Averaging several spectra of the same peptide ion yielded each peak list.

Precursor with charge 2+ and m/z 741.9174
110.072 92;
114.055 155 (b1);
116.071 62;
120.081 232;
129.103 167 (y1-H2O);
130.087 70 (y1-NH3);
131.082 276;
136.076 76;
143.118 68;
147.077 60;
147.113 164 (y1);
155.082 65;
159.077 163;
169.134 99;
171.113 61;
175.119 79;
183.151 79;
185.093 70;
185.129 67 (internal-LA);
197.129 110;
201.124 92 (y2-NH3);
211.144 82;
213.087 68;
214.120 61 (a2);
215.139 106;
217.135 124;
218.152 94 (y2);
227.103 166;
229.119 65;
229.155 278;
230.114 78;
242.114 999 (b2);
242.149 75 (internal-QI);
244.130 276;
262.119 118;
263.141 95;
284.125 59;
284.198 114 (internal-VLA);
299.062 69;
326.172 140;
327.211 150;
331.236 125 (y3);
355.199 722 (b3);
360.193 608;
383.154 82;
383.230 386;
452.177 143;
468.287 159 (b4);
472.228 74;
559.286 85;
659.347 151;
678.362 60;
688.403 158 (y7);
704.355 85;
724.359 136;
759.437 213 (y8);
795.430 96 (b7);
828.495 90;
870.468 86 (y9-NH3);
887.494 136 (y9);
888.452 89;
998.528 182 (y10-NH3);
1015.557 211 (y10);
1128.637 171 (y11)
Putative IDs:
#1 (ac)-AQIIQQAGNSVLAK, 99%
Bond coverage: 10 of 13
From protein: Flagellin (fliC, P04949)
Protein positions: 471-484
Organism: Escherichia coli
Stretches of unproven order: G8-V11

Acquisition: Sample organism: Escherichia coli. The experiment used HCD for fragmentation.